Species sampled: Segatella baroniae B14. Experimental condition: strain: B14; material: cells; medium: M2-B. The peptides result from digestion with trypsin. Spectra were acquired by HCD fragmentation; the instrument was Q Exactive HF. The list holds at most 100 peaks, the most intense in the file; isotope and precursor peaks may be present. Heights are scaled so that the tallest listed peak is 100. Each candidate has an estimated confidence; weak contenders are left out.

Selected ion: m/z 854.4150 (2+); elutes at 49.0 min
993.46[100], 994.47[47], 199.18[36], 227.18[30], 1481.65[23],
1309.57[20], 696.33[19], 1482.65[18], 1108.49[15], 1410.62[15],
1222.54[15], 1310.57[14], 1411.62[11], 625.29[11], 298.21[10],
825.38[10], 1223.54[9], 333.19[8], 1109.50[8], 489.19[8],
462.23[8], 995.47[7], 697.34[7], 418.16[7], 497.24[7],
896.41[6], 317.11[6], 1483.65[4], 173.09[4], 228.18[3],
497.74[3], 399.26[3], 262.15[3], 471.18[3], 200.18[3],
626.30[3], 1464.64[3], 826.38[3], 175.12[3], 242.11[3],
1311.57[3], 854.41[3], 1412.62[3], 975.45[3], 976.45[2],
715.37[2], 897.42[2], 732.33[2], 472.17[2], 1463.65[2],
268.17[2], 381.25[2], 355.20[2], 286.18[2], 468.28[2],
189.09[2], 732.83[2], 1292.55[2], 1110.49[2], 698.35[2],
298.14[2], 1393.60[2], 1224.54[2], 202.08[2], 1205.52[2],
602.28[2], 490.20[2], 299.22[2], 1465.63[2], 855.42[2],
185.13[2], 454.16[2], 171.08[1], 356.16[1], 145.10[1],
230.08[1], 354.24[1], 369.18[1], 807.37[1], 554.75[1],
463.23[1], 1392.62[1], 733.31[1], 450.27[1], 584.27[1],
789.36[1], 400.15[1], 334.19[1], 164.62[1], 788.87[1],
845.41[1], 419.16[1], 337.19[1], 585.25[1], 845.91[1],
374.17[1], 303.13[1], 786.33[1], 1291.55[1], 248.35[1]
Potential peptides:
#1 IIATSNDPAEAYEASR, secure, 99%
PTMs: none
Elemental formula: C72H114N20O28
From protein: Small ribosomal subunit protein uS14 (rpsN, D8E048)
Position in protein: 30-45
Measured neutral mass: 1706.815 Da
Order not fixed by the main ion series: none
Peak annotations: int AT-CO (145.10), int TS-H2O (171.08), int AT (173.09), y1+ (175.12), int IA (185.13), int TS (189.09), a2+ (199.18), a2+ iso1 (200.18), int SN (202.08), b2+ (227.18), b2+ iso1 (228.18), int ND (230.08), y2+ (262.15), int IAT-H2O (268.17), int IAT (286.18), int PAE (298.14), b3+ (298.21), b3+ iso1 (299.22), int TSN (303.13), int SND (317.11), y3+ (333.19), y3+ iso1 (334.19), int PAEA (369.18), int ATSN (374.17), b4-H2O+ (381.25), b4+ (399.26), int TSND (418.16), int TSND iso1 (419.16), y4+ (462.23), y4+ iso1 (463.23), b5-H2O+ (468.28), y9++ (497.24), y9++ iso1 (497.74), y10++ (554.75), y5+ (625.29), y5+ iso1 (626.30), y6+ (696.33), y6+ iso1 (697.34), y6+ iso2 (698.35), y14-H2O++ (732.33), y14-H2O++ iso1 (732.83), y15-H2O++ (788.87), y15-H2O++ iso1 (789.36), y7-H2O+ (807.37), y7+ (825.38), y7+ iso1 (826.38), parent-H2O++ (845.41), parent-H2O++ iso1 (845.91), parent++ (854.41), y8+ (896.41), y8+ iso1 (897.42), y9-H2O+ (975.45), y9-H2O+ iso1 (976.45), y9+ (993.46), y9+ iso1 (994.47), y9+ iso2 (995.47), y10+ (1108.49), y10+ iso1 (1109.50), y10+ iso2 (1110.49), y11-NH3+ (1205.52), y11+ (1222.54), y11+ iso1 (1223.54), y11+ iso2 (1224.54), y12-H2O+ (1291.55), y12-NH3+ (1292.55), y12+ (1309.57), y12+ iso1 (1310.57), y12+ iso2 (1311.57), y13-H2O+ (1392.62), y13-NH3+ (1393.60), y13+ (1410.62), y13+ iso1 (1411.62), y13+ iso2 (1412.62), y14-H2O+ (1463.65), y14-NH3+ (1464.64), y14-NH3+ iso1 (1465.63), y14+ (1481.65), y14+ iso1 (1482.65), y14+ iso2 (1483.65)